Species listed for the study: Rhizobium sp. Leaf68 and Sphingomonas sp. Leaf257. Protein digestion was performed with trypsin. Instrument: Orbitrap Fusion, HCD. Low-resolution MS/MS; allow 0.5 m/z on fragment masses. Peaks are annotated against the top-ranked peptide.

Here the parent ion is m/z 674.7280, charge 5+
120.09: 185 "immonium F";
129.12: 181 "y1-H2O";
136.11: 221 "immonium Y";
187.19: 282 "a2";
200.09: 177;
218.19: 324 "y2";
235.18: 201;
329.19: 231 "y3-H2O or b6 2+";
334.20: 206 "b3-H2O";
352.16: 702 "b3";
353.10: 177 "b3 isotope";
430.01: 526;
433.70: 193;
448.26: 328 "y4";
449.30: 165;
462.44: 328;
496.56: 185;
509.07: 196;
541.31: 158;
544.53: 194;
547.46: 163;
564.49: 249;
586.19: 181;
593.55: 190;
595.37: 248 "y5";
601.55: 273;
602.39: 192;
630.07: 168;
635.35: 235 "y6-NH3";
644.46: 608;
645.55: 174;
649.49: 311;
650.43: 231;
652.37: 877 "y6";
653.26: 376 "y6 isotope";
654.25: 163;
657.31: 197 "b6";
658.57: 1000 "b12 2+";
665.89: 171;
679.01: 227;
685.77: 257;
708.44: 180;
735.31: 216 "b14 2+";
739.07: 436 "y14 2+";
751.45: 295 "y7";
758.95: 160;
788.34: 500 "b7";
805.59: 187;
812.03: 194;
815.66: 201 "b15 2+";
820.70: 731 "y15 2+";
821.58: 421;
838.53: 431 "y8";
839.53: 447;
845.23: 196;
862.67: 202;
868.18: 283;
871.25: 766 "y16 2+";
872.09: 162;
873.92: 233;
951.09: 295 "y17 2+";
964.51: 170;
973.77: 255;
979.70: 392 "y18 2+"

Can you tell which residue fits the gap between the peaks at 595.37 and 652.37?
Measured gap 57.00 versus residue mass 57.02: a match to glycine (G).

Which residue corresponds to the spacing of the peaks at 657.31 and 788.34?
The residue matching the gap of 131.03 is methionine (M), residue mass 131.04.

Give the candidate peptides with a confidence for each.
DVHPHAMDKGNIPGC(cam)TYSRPQVASVGFTEAK
Est. probability: 99%

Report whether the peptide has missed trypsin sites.
Cleavage did not occur after K9; the total is 1.

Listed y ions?
y2, y4, y5, y6, y7, y8, y14, y15, y16, y17 and y18.